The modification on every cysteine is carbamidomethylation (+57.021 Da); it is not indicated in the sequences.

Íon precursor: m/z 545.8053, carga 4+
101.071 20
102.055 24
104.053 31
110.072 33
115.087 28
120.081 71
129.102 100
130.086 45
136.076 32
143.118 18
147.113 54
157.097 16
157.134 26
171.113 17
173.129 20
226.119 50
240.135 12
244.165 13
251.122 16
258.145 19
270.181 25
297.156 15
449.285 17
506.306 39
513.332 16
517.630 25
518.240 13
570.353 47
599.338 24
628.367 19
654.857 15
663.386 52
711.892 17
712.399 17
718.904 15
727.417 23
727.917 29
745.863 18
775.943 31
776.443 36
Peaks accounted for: 147.113 (y1 +K), 513.332 (y9^2+), 570.353 (y10^2+ +N), 663.386 (y12^2+ +AD), 727.417 (y13^2+ +Q), 775.943 (y14^2+ +P), 517.630 (y14^3+), 157.097 (b2 +VG), 130.086 (y1-NH3), 718.904 (y13-NH3^2+), 226.119 (b3-H2O), 129.102 (a2), 143.118 (internal-LG-CO), 171.113 (internal-LG), 240.135 (internal-GSI-H2O), 258.145 (internal-GSI), 297.156 (internal-APQ), 101.071 (immonium Q), 104.053 (immonium M), 727.917 (y13^2+ isotope), 776.443 (y14^2+ isotope)
Likeliest peptide: VGSIAMAPQADNPLGRSVLRK
Probability: 90%
Mods: none
Chemical formula: C93H162N30O28S
Error: +1.2 ppm
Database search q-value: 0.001
From protein: Intermembrane lipid transfer protein VPS13B (Vps13b, Q80TY5)
Observed mass: 2179.192 Da
Residues the ladder does not order: V1-G2, S3-A7, A10-D11, P13-R20

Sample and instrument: The sample comes from Mus musculus. The sample: fraction: SAX fraction pH 11. Proteins were cut into peptides with trypsin. Fragmentation | HCD.